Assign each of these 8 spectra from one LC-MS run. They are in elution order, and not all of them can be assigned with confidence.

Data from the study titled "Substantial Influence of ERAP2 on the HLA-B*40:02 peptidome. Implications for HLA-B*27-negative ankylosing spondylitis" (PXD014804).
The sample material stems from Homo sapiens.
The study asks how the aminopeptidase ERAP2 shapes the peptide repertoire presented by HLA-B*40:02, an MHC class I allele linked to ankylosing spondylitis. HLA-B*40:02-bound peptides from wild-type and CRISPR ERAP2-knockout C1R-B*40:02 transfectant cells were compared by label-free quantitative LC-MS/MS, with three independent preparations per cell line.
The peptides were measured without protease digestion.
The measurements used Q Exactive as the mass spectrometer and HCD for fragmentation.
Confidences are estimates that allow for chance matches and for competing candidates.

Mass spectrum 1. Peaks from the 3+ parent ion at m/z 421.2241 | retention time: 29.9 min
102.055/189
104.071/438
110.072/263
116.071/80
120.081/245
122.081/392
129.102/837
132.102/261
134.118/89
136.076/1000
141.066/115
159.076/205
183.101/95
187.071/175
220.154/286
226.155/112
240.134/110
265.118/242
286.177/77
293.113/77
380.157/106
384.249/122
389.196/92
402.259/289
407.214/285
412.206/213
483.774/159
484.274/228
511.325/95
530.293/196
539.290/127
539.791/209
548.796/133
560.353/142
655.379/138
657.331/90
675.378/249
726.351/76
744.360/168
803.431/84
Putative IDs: no confident match

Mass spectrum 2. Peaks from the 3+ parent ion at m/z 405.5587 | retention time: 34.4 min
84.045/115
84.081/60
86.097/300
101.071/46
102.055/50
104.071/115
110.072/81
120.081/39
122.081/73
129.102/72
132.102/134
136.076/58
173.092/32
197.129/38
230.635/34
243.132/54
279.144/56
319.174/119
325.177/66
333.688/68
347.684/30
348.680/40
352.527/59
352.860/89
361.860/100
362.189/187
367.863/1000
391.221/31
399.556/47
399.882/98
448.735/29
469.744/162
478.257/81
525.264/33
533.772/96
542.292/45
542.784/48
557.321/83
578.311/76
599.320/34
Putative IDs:
1) RERDRLEQL [60%]
Ion assignments:
84.045  E-18 immonium
86.097  L/I immonium
101.071  Q immonium
102.055  E immonium
132.102  y1
243.132  y2-17
279.144  b4(2+)
348.680  b5-17(2+)
399.556  precursor-18(3+)
399.882  precursor-17(3+)
469.744  b7-17(2+)
478.257  b7(2+)
533.772  b8-17(2+)
542.292  b8(2+)

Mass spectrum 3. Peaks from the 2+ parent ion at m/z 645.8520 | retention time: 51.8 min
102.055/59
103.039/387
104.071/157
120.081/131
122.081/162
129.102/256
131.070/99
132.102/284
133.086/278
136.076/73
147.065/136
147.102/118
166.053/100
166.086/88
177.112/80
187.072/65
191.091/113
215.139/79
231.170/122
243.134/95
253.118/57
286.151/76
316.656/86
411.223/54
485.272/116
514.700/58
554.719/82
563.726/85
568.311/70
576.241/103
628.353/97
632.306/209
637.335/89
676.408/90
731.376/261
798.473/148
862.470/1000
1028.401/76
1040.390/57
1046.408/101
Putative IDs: no reliable match

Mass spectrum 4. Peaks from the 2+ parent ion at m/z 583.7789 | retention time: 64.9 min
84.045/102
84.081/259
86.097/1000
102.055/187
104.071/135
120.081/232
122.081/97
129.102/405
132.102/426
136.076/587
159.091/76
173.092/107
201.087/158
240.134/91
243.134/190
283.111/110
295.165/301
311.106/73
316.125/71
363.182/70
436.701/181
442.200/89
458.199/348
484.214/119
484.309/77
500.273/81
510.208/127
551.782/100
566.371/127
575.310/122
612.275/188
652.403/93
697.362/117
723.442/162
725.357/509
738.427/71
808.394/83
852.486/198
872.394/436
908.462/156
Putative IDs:
1) REGDPGIM[Oxidation]YL [90%]
Modified residues: oxidation on M8
Ion assignments:
84.045  E-18 immonium
86.097  L/I immonium
102.055  E immonium
132.102  y1
136.076  Y immonium
283.111  M[Oxidation]Y-28 internal
295.165  y2
311.106  M[Oxidation]Y internal
363.182  b7(2+)
436.701  b8(2+)
442.200  y3
458.199  b4
551.782  precursor-64(2+)
612.275  b6
697.362  a7
725.357  b7
808.394  b8-64
872.394  b8

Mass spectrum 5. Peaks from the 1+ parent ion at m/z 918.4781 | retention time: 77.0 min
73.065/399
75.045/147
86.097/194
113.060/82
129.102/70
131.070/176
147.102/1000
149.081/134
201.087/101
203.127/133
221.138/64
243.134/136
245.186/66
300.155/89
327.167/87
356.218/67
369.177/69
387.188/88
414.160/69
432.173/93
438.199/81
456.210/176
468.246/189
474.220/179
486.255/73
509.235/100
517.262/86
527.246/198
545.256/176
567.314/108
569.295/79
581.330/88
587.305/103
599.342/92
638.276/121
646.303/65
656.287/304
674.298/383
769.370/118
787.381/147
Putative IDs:
1) AESGSLEIL [95%]
Modified residues: none
Ion assignments:
86.097  L/I immonium
201.087  b2
245.186  y2
356.218  y3-18
387.188  GSLE internal
414.160  b5-18
432.173  b5
517.262  a6
527.246  b6-18
545.256  b6
646.303  a7
656.287  b7-18
674.298  b7
769.370  b8-18
787.381  b8

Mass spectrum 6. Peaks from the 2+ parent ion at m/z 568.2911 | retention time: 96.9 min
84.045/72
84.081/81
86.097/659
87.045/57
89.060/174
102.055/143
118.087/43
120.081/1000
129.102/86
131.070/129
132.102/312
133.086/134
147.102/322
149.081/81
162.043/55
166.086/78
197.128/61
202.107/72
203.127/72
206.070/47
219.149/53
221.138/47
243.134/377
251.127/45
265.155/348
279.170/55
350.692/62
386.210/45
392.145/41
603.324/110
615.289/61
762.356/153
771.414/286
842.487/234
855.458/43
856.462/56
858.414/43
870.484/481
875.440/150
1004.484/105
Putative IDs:
1) KDWQGFLEL [90%]
Modified residues: none
Ion assignments:
84.045  E-18 immonium
84.081  K-17 immonium
86.097  L/I immonium
102.055  E immonium
120.081  F immonium
132.102  y1
243.134  y2-18
615.289  b5
762.356  b6
858.414  b7-17
875.440  b7
1004.484  b8

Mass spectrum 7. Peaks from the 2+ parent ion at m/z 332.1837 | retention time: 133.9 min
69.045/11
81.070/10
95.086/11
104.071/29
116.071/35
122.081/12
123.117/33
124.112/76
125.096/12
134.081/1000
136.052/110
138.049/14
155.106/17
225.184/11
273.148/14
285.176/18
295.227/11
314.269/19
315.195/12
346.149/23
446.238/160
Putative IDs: unknown

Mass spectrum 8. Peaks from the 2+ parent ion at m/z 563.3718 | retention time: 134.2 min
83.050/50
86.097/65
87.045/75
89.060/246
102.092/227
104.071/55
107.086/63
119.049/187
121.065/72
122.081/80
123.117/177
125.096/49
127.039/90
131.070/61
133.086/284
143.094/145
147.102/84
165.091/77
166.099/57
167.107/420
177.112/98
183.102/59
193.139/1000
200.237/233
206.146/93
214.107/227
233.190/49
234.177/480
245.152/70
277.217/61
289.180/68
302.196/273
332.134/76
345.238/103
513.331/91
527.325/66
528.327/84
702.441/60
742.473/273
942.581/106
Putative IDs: no reliable match